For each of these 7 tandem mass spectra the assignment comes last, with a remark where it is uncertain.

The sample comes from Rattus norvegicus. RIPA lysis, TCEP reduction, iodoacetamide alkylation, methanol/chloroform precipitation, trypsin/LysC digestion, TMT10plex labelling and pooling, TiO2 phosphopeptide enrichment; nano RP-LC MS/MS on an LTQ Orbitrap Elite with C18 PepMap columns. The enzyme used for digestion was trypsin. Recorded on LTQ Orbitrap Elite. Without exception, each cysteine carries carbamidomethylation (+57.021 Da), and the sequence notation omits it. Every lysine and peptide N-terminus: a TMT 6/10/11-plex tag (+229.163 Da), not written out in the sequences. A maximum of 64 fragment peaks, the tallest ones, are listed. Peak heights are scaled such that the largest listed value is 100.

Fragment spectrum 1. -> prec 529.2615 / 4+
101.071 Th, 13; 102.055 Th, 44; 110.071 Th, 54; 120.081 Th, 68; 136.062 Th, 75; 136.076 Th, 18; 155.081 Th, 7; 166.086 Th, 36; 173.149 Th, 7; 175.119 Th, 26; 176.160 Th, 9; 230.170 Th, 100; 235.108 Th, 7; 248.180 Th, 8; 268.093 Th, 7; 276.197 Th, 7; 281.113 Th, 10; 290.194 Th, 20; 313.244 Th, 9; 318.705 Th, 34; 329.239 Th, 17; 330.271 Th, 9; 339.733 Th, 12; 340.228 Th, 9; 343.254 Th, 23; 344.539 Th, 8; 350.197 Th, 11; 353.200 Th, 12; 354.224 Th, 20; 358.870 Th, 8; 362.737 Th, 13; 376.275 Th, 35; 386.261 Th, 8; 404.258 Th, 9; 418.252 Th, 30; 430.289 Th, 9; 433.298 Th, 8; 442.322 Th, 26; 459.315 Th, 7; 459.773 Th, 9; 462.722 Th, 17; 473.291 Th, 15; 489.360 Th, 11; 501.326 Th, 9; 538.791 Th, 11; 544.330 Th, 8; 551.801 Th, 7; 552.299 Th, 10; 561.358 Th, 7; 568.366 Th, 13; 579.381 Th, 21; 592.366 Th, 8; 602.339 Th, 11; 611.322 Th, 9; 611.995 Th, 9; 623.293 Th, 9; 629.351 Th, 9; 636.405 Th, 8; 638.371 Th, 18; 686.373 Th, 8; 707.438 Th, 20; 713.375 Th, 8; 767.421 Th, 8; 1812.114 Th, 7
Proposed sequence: VLHGAQT(+79.97)SDEEKDF, 70% or VLHGAQTS(+79.97)DEEKDF, 25%
Peak annotations (first sequence):
101.071 Th, 13 immonium Q; 102.055 Th, 44 immonium E; 110.071 Th, 54 immonium H; 120.081 Th, 68 immonium F; 136.062 Th, 75 unassigned; 136.076 Th, 18 unassigned; 155.081 Th, 7 unassigned; 166.086 Th, 36 y1; 173.149 Th, 7 unassigned; 175.119 Th, 26 unassigned; 176.160 Th, 9 unassigned; 230.170 Th, 100 tag ion; 235.108 Th, 7 unassigned; 248.180 Th, 8 unassigned; 268.093 Th, 7 unassigned; 276.197 Th, 7 unassigned; 281.113 Th, 10 y2; 290.194 Th, 20 b3++; 313.244 Th, 9 unassigned; 318.705 Th, 34 b4++; 329.239 Th, 17 b1; 330.271 Th, 9 unassigned; 339.733 Th, 12 unassigned; 340.228 Th, 9 unassigned; 343.254 Th, 23 unassigned; 344.539 Th, 8 unassigned; 350.197 Th, 11 unassigned; 353.200 Th, 12 unassigned; 354.224 Th, 20 b5++; 358.870 Th, 8 unassigned; 362.737 Th, 13 unassigned; 376.275 Th, 35 unassigned; 386.261 Th, 8 unassigned; 404.258 Th, 9 unassigned; 418.252 Th, 30 b6++; 430.289 Th, 9 unassigned; 433.298 Th, 8 unassigned; 442.322 Th, 26 b2; 459.315 Th, 7 unassigned; 459.773 Th, 9 b7-H3PO4++; 462.722 Th, 17 unassigned; 473.291 Th, 15 unassigned; 489.360 Th, 11 unassigned; 501.326 Th, 9 unassigned; 538.791 Th, 11 unassigned; 544.330 Th, 8 unassigned; 551.801 Th, 7 unassigned; 552.299 Th, 10 unassigned; 561.358 Th, 7 unassigned; 568.366 Th, 13 unassigned; 579.381 Th, 21 b3; 592.366 Th, 8 unassigned; 602.339 Th, 11 unassigned; 611.322 Th, 9 unassigned; 611.995 Th, 9 unassigned; 623.293 Th, 9 unassigned; 629.351 Th, 9 unassigned; 636.405 Th, 8 b4; 638.371 Th, 18 y3; 686.373 Th, 8 unassigned; 707.438 Th, 20 b5; 713.375 Th, 8 unassigned; 767.421 Th, 8 y4; 1812.114 Th, 7 unassigned

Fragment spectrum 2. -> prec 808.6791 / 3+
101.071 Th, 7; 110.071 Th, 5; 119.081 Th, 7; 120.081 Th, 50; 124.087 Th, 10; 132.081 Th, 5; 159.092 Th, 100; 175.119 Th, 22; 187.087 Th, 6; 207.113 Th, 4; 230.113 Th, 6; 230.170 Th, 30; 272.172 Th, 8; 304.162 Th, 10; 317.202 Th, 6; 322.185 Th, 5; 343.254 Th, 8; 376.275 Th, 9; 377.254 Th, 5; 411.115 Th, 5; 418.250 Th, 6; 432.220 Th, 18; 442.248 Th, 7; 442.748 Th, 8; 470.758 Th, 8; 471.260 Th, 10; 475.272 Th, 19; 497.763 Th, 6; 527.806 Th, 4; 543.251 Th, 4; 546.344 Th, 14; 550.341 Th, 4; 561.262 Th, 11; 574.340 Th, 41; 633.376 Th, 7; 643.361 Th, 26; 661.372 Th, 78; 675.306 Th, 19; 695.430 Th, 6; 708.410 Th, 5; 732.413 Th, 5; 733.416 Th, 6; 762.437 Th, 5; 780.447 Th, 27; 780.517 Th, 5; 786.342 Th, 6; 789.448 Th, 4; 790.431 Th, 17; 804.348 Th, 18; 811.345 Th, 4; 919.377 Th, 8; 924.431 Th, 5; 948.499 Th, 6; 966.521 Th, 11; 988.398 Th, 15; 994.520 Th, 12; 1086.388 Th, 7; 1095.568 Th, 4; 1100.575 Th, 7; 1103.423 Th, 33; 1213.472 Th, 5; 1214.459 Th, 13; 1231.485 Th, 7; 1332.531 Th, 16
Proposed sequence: STGVSFWTQDS(+79.97)DENEQER, 99%
Share of listed intensity explained: 73%
Cleavages seen: 14 of 17
Peak annotations:
101.071 Th, 7 immonium Q; 110.071 Th, 5 unassigned; 119.081 Th, 7 unassigned; 120.081 Th, 50 immonium F; 124.087 Th, 10 unassigned; 132.081 Th, 5 unassigned; 159.092 Th, 100 immonium W; 175.119 Th, 22 y1; 187.087 Th, 6 unassigned; 207.113 Th, 4 unassigned; 230.113 Th, 6 int TQ; 230.170 Th, 30 tag ion; 272.172 Th, 8 unassigned; 304.162 Th, 10 y2; 317.202 Th, 6 b1; 322.185 Th, 5 unassigned; 343.254 Th, 8 unassigned; 376.275 Th, 9 unassigned; 377.254 Th, 5 unassigned; 411.115 Th, 5 unassigned; 418.250 Th, 6 b2; 432.220 Th, 18 y3; 442.248 Th, 7 unassigned; 442.748 Th, 8 unassigned; 470.758 Th, 8 unassigned; 471.260 Th, 10 unassigned; 475.272 Th, 19 b3; 497.763 Th, 6 unassigned; 527.806 Th, 4 unassigned; 543.251 Th, 4 y4-H2O; 546.344 Th, 14 a4; 550.341 Th, 4 unassigned; 561.262 Th, 11 y4; 574.340 Th, 41 b4; 633.376 Th, 7 a5; 643.361 Th, 26 b5-H2O; 661.372 Th, 78 b5; 675.306 Th, 19 y5; 695.430 Th, 6 unassigned; 708.410 Th, 5 unassigned; 732.413 Th, 5 unassigned; 733.416 Th, 6 unassigned; 762.437 Th, 5 unassigned; 780.447 Th, 27 unassigned; 780.517 Th, 5 unassigned; 786.342 Th, 6 y6-H2O; 789.448 Th, 4 unassigned; 790.431 Th, 17 b6-H2O; 804.348 Th, 18 y6; 811.345 Th, 4 unassigned; 919.377 Th, 8 y7; 924.431 Th, 5 unassigned; 948.499 Th, 6 unassigned; 966.521 Th, 11 a7; 988.398 Th, 15 y8-H3PO4; 994.520 Th, 12 b7; 1086.388 Th, 7 unassigned; 1095.568 Th, 4 b8; 1100.575 Th, 7 unassigned; 1103.423 Th, 33 y9-H3PO4; 1213.472 Th, 5 unassigned; 1214.459 Th, 13 unassigned; 1231.485 Th, 7 y10-H3PO4; 1332.531 Th, 16 y11-H3PO4

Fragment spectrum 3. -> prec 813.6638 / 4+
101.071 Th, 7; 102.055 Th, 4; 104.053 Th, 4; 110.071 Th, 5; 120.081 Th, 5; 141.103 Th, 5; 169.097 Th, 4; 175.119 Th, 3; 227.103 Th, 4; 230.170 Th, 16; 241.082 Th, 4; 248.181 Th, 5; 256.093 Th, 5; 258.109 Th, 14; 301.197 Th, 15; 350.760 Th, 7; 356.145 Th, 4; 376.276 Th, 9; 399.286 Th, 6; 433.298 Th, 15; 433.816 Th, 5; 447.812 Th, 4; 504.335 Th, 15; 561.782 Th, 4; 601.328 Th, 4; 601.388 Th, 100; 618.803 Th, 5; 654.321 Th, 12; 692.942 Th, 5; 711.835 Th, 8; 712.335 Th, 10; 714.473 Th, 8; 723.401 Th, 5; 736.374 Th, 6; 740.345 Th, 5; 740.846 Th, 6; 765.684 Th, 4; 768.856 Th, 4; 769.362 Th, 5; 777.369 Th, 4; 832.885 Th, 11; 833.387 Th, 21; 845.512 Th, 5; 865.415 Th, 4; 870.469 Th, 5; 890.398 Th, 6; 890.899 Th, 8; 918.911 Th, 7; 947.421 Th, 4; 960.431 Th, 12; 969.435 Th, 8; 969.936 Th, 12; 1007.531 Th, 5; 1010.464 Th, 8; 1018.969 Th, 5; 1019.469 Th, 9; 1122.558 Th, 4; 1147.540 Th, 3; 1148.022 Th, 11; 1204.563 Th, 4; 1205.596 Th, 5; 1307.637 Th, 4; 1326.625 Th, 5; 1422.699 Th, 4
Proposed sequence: KLGFSDIIMPGEM(+15.99)RNDLY(+79.97)ITVER, 35% or ACDESSCKYGGVCKEDGDGLK, 20%
Peak annotations (first sequence):
101.071 Th, 7 unassigned; 102.055 Th, 4 immonium E; 104.053 Th, 4 immonium M; 110.071 Th, 5 unassigned; 120.081 Th, 5 immonium F; 141.103 Th, 5 unassigned; 169.097 Th, 4 unassigned; 175.119 Th, 3 y1; 227.103 Th, 4 unassigned; 230.170 Th, 16 tag ion; 241.082 Th, 4 unassigned; 248.181 Th, 5 unassigned; 256.093 Th, 5 unassigned; 258.109 Th, 14 unassigned; 301.197 Th, 15 unassigned; 350.760 Th, 7 b2++; 356.145 Th, 4 unassigned; 376.276 Th, 9 unassigned; 399.286 Th, 6 unassigned; 433.298 Th, 15 unassigned; 433.816 Th, 5 unassigned; 447.812 Th, 4 unassigned; 504.335 Th, 15 unassigned; 561.782 Th, 4 unassigned; 601.328 Th, 4 unassigned; 601.388 Th, 100 unassigned; 618.803 Th, 5 unassigned; 654.321 Th, 12 unassigned; 692.942 Th, 5 unassigned; 711.835 Th, 8 unassigned; 712.335 Th, 10 unassigned; 714.473 Th, 8 unassigned; 723.401 Th, 5 unassigned; 736.374 Th, 6 unassigned; 740.345 Th, 5 unassigned; 740.846 Th, 6 unassigned; 765.684 Th, 4 unassigned; 768.856 Th, 4 unassigned; 769.362 Th, 5 unassigned; 777.369 Th, 4 unassigned; 832.885 Th, 11 unassigned; 833.387 Th, 21 unassigned; 845.512 Th, 5 unassigned; 865.415 Th, 4 unassigned; 870.469 Th, 5 unassigned; 890.398 Th, 6 unassigned; 890.899 Th, 8 unassigned; 918.911 Th, 7 unassigned; 947.421 Th, 4 unassigned; 960.431 Th, 12 y15++; 969.435 Th, 8 unassigned; 969.936 Th, 12 unassigned; 1007.531 Th, 5 unassigned; 1010.464 Th, 8 unassigned; 1018.969 Th, 5 unassigned; 1019.469 Th, 9 unassigned; 1122.558 Th, 4 unassigned; 1147.540 Th, 3 unassigned; 1148.022 Th, 11 unassigned; 1204.563 Th, 4 unassigned; 1205.596 Th, 5 unassigned; 1307.637 Th, 4 unassigned; 1326.625 Th, 5 unassigned; 1422.699 Th, 4 unassigned

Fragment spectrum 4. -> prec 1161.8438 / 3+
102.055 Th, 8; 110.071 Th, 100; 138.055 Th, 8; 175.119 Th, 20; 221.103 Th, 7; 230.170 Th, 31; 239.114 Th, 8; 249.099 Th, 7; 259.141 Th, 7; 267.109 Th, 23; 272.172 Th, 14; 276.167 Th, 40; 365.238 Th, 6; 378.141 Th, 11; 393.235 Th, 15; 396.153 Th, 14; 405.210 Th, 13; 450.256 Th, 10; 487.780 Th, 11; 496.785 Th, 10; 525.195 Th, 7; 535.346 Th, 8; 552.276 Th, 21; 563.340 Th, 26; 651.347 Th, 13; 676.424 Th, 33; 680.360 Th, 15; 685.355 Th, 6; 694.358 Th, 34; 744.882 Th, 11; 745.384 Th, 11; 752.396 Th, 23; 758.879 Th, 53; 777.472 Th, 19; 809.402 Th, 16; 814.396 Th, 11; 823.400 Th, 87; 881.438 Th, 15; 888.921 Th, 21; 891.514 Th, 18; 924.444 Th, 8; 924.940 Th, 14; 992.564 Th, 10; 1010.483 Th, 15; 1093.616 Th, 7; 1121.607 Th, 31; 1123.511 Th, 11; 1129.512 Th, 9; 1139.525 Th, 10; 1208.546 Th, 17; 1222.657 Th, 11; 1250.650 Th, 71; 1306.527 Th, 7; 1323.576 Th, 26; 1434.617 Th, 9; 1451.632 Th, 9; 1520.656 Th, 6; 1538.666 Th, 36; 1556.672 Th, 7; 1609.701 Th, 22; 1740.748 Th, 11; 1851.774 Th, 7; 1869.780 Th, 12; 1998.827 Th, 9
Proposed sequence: YGLLTNTEEHEEMASQDS(+79.97)EEETVFETR, 99%
Share of listed intensity explained: 87%
Cleavages seen: 24 of 26
Peak annotations:
102.055 Th, 8 immonium E; 110.071 Th, 100 immonium H; 138.055 Th, 8 unassigned; 175.119 Th, 20 y1; 221.103 Th, 7 unassigned; 230.170 Th, 31 tag ion; 239.114 Th, 8 int EH-CO; 249.099 Th, 7 int EH-H2O; 259.141 Th, 7 y2-NH3; 267.109 Th, 23 int EH; 272.172 Th, 14 unassigned; 276.167 Th, 40 y2; 365.238 Th, 6 a1; 378.141 Th, 11 int EEH-H2O; 393.235 Th, 15 b1; 396.153 Th, 14 int EEH; 405.210 Th, 13 y3; 450.256 Th, 10 b2; 487.780 Th, 11 unassigned; 496.785 Th, 10 unassigned; 525.195 Th, 7 int EEHE; 535.346 Th, 8 a3; 552.276 Th, 21 y4; 563.340 Th, 26 b3; 651.347 Th, 13 y5; 676.424 Th, 33 b4; 680.360 Th, 15 unassigned; 685.355 Th, 6 b10-H2O++; 694.358 Th, 34 b10++; 744.882 Th, 11 unassigned; 745.384 Th, 11 unassigned; 752.396 Th, 23 y6; 758.879 Th, 53 b11++; 777.472 Th, 19 b5; 809.402 Th, 16 unassigned; 814.396 Th, 11 b12-H2O++; 823.400 Th, 87 b12++; 881.438 Th, 15 y7; 888.921 Th, 21 b13++; 891.514 Th, 18 b6; 924.444 Th, 8 b14++; 924.940 Th, 14 b14++ iso1; 992.564 Th, 10 b7; 1010.483 Th, 15 y8; 1093.616 Th, 7 a8; 1121.607 Th, 31 b8; 1123.511 Th, 11 unassigned; 1129.512 Th, 9 unassigned; 1139.525 Th, 10 y9; 1208.546 Th, 17 y10-H3PO4; 1222.657 Th, 11 a9; 1250.650 Th, 71 b9; 1306.527 Th, 7 y10; 1323.576 Th, 26 y11-H3PO4; 1434.617 Th, 9 unassigned; 1451.632 Th, 9 y12-H3PO4; 1520.656 Th, 6 unassigned; 1538.666 Th, 36 y13-H3PO4; 1556.672 Th, 7 unassigned; 1609.701 Th, 22 y14-H3PO4; 1740.748 Th, 11 y15-H3PO4; 1851.774 Th, 7 unassigned; 1869.780 Th, 12 y16-H3PO4; 1998.827 Th, 9 y17-H3PO4

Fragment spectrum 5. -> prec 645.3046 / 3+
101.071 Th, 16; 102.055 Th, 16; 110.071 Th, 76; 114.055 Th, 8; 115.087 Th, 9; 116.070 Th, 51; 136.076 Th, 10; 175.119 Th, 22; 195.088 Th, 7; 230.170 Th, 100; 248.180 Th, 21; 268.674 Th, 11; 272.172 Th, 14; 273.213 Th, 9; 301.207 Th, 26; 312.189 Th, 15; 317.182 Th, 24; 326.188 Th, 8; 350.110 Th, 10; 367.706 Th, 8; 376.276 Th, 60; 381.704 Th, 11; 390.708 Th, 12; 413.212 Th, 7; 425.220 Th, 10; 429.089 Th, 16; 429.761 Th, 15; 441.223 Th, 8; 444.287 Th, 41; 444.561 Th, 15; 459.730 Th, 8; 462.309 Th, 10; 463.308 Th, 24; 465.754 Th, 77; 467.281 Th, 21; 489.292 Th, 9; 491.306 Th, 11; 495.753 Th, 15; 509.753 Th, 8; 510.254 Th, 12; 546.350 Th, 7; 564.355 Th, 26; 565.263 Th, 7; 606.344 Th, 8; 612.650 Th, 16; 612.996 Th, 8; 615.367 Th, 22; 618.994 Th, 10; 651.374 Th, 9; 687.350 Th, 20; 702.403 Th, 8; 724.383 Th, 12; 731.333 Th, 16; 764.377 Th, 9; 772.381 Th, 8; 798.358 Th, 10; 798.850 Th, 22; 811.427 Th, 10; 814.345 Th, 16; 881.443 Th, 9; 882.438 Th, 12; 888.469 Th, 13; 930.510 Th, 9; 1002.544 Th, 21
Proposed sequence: APS(+79.97)PSESSASCTSK, 99%
Share of listed intensity explained: 31%
Cleavages seen: 7 of 13
Peak annotations:
101.071 Th, 16 unassigned; 102.055 Th, 16 immonium E; 110.071 Th, 76 unassigned; 114.055 Th, 8 unassigned; 115.087 Th, 9 unassigned; 116.070 Th, 51 unassigned; 136.076 Th, 10 unassigned; 175.119 Th, 22 unassigned; 195.088 Th, 7 unassigned; 230.170 Th, 100 tag ion; 248.180 Th, 21 unassigned; 268.674 Th, 11 unassigned; 272.172 Th, 14 unassigned; 273.213 Th, 9 a1; 301.207 Th, 26 b1; 312.189 Th, 15 unassigned; 317.182 Th, 24 unassigned; 326.188 Th, 8 unassigned; 350.110 Th, 10 unassigned; 367.706 Th, 8 unassigned; 376.276 Th, 60 y1; 381.704 Th, 11 unassigned; 390.708 Th, 12 unassigned; 413.212 Th, 7 unassigned; 425.220 Th, 10 unassigned; 429.089 Th, 16 unassigned; 429.761 Th, 15 unassigned; 441.223 Th, 8 unassigned; 444.287 Th, 41 unassigned; 444.561 Th, 15 unassigned; 459.730 Th, 8 unassigned; 462.309 Th, 10 unassigned; 463.308 Th, 24 y2; 465.754 Th, 77 unassigned; 467.281 Th, 21 b3-H3PO4; 489.292 Th, 9 unassigned; 491.306 Th, 11 unassigned; 495.753 Th, 15 unassigned; 509.753 Th, 8 unassigned; 510.254 Th, 12 unassigned; 546.350 Th, 7 y3-H2O; 564.355 Th, 26 y3; 565.263 Th, 7 b3; 606.344 Th, 8 unassigned; 612.650 Th, 16 precursor-H3PO4+++; 612.996 Th, 8 unassigned; 615.367 Th, 22 unassigned; 618.994 Th, 10 unassigned; 651.374 Th, 9 b5-H3PO4; 687.350 Th, 20 unassigned; 702.403 Th, 8 unassigned; 724.383 Th, 12 y4; 731.333 Th, 16 b5-H2O; 764.377 Th, 9 unassigned; 772.381 Th, 8 unassigned; 798.358 Th, 10 unassigned; 798.850 Th, 22 unassigned; 811.427 Th, 10 y5; 814.345 Th, 16 unassigned; 881.443 Th, 9 unassigned; 882.438 Th, 12 unassigned; 888.469 Th, 13 unassigned; 930.510 Th, 9 unassigned; 1002.544 Th, 21 unassigned

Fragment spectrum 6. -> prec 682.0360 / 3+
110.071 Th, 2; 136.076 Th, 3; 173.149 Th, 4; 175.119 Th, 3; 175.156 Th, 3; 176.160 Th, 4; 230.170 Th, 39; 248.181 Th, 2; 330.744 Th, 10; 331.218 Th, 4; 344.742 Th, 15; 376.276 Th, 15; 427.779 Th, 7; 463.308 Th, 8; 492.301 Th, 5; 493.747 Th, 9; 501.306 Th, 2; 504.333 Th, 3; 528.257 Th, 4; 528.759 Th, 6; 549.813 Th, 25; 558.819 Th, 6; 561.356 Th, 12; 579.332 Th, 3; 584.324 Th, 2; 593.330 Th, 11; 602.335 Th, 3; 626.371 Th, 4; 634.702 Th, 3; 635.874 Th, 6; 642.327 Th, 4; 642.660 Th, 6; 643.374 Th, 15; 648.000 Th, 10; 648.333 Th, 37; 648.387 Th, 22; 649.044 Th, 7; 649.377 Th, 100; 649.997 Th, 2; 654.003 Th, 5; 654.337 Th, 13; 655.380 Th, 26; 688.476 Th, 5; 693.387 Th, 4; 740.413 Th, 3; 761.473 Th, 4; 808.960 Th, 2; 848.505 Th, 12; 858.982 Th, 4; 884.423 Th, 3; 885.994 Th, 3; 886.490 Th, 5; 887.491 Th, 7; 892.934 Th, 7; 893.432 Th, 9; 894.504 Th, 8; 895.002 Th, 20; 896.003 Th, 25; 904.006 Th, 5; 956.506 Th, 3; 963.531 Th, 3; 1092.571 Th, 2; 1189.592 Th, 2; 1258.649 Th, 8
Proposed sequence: TKPS(+79.97)EDSLSGQK, 99%
Share of listed intensity explained: 48%
Cleavages seen: 10 of 11
Peak annotations:
110.071 Th, 2 unassigned; 136.076 Th, 3 unassigned; 173.149 Th, 4 unassigned; 175.119 Th, 3 unassigned; 175.156 Th, 3 unassigned; 176.160 Th, 4 unassigned; 230.170 Th, 39 tag ion; 248.181 Th, 2 unassigned; 330.744 Th, 10 unassigned; 331.218 Th, 4 b1; 344.742 Th, 15 b2++; 376.276 Th, 15 y1; 427.779 Th, 7 b4-H3PO4++; 463.308 Th, 8 unassigned; 492.301 Th, 5 b5-H3PO4++; 493.747 Th, 9 unassigned; 501.306 Th, 2 unassigned; 504.333 Th, 3 y2; 528.257 Th, 4 unassigned; 528.759 Th, 6 unassigned; 549.813 Th, 25 b6-H3PO4++; 558.819 Th, 6 unassigned; 561.356 Th, 12 y3; 579.332 Th, 3 unassigned; 584.324 Th, 2 unassigned; 593.330 Th, 11 b7-H3PO4++; 602.335 Th, 3 unassigned; 626.371 Th, 4 unassigned; 634.702 Th, 3 unassigned; 635.874 Th, 6 unassigned; 642.327 Th, 4 unassigned; 642.660 Th, 6 unassigned; 643.374 Th, 15 unassigned; 648.000 Th, 10 unassigned; 648.333 Th, 37 unassigned; 648.387 Th, 22 y4; 649.044 Th, 7 unassigned; 649.377 Th, 100 precursor-H3PO4+++; 649.997 Th, 2 unassigned; 654.003 Th, 5 unassigned; 654.337 Th, 13 unassigned; 655.380 Th, 26 unassigned; 688.476 Th, 5 b2; 693.387 Th, 4 b9-H3PO4++; 740.413 Th, 3 unassigned; 761.473 Th, 4 y5; 808.960 Th, 2 unassigned; 848.505 Th, 12 y6; 858.982 Th, 4 unassigned; 884.423 Th, 3 unassigned; 885.994 Th, 3 unassigned; 886.490 Th, 5 unassigned; 887.491 Th, 7 unassigned; 892.934 Th, 7 unassigned; 893.432 Th, 9 unassigned; 894.504 Th, 8 unassigned; 895.002 Th, 20 unassigned; 896.003 Th, 25 unassigned; 904.006 Th, 5 unassigned; 956.506 Th, 3 unassigned; 963.531 Th, 3 y7; 1092.571 Th, 2 y8; 1189.592 Th, 2 unassigned; 1258.649 Th, 8 y10-H3PO4

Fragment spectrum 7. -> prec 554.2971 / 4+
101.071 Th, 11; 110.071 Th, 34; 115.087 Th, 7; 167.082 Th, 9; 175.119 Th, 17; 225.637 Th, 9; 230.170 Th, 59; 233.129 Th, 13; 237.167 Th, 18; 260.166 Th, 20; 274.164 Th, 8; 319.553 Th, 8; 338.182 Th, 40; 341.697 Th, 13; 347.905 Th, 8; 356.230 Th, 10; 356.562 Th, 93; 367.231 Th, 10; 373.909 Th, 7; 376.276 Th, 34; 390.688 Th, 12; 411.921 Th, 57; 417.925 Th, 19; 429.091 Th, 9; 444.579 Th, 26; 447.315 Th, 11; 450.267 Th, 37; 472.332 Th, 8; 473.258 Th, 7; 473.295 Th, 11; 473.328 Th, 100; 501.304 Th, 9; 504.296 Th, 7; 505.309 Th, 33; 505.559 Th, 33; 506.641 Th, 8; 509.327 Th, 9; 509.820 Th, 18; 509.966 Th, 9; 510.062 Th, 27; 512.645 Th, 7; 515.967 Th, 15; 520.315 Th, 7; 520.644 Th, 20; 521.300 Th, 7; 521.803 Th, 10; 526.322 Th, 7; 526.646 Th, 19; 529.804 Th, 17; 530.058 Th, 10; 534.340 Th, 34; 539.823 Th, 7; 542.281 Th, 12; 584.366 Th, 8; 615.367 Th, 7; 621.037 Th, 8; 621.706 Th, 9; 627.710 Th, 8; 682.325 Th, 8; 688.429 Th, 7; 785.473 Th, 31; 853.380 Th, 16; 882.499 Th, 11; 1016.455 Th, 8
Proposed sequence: GRPSKT(+79.97)PS(+79.97)PSQPK, 70% or GRPS(+79.97)KTPS(+79.97)PSQPK, 20%
Peak annotations (first sequence):
101.071 Th, 11 immonium Q; 110.071 Th, 34 unassigned; 115.087 Th, 7 unassigned; 167.082 Th, 9 unassigned; 175.119 Th, 17 unassigned; 225.637 Th, 9 unassigned; 230.170 Th, 59 tag ion; 233.129 Th, 13 unassigned; 237.167 Th, 18 y2++; 260.166 Th, 20 unassigned; 274.164 Th, 8 unassigned; 319.553 Th, 8 unassigned; 338.182 Th, 40 unassigned; 341.697 Th, 13 unassigned; 347.905 Th, 8 unassigned; 356.230 Th, 10 unassigned; 356.562 Th, 93 unassigned; 367.231 Th, 10 unassigned; 373.909 Th, 7 unassigned; 376.276 Th, 34 y1; 390.688 Th, 12 unassigned; 411.921 Th, 57 unassigned; 417.925 Th, 19 unassigned; 429.091 Th, 9 unassigned; 444.579 Th, 26 unassigned; 447.315 Th, 11 unassigned; 450.267 Th, 37 unassigned; 472.332 Th, 8 unassigned; 473.258 Th, 7 unassigned; 473.295 Th, 11 unassigned; 473.328 Th, 100 y2; 501.304 Th, 9 unassigned; 504.296 Th, 7 unassigned; 505.309 Th, 33 unassigned; 505.559 Th, 33 unassigned; 506.641 Th, 8 unassigned; 509.327 Th, 9 unassigned; 509.820 Th, 18 unassigned; 509.966 Th, 9 unassigned; 510.062 Th, 27 unassigned; 512.645 Th, 7 unassigned; 515.967 Th, 15 unassigned; 520.315 Th, 7 unassigned; 520.644 Th, 20 unassigned; 521.300 Th, 7 unassigned; 521.803 Th, 10 unassigned; 526.322 Th, 7 unassigned; 526.646 Th, 19 unassigned; 529.804 Th, 17 precursor-H3PO4++++; 530.058 Th, 10 precursor-H3PO4++++ iso1; 534.340 Th, 34 b6-H3PO4++; 539.823 Th, 7 unassigned; 542.281 Th, 12 unassigned; 584.366 Th, 8 y3-NH3; 615.367 Th, 7 unassigned; 621.037 Th, 8 unassigned; 621.706 Th, 9 unassigned; 627.710 Th, 8 unassigned; 682.325 Th, 8 unassigned; 688.429 Th, 7 unassigned; 785.473 Th, 31 y5; 853.380 Th, 16 unassigned; 882.499 Th, 11 unassigned; 1016.455 Th, 8 unassigned